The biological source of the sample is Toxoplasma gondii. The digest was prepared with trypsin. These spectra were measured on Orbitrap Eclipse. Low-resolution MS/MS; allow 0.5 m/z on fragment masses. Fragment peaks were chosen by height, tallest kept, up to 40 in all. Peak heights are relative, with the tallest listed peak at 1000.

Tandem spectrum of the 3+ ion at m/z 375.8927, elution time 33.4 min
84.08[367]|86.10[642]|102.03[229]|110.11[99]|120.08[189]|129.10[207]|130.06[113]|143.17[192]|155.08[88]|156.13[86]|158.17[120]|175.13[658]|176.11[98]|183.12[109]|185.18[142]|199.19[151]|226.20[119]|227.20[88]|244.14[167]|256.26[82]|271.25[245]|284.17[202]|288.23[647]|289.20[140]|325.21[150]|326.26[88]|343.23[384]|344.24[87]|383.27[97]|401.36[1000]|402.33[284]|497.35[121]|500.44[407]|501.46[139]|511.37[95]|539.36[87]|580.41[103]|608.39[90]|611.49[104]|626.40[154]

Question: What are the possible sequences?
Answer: DKVPGEVIIR (99%)

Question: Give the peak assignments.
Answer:
86.10 imm. L/I
158.17 y1-17
175.13 y1
226.20 b2-18
244.14 b2
271.25 y2-17
288.23 y2
325.21 b3-18
343.23 b3
383.27 y3-18 or y7-18^2+
401.36 y3
402.33 y3 isotope
497.35 b5
500.44 y4
501.46 y4 isotope
608.39 b6-18
626.40 b6

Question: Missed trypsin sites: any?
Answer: Missed cleavages: 1; C-terminal to K2.

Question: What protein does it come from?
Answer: Rhoptry protein ROP7 (ROP7, A0A125YN32), residues 198 to 207.

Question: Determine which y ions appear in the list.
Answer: y1, y2, y3 and y4.

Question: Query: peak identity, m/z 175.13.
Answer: For m/z 175.13, the assignment is y1: the last residue (R), charge 1+.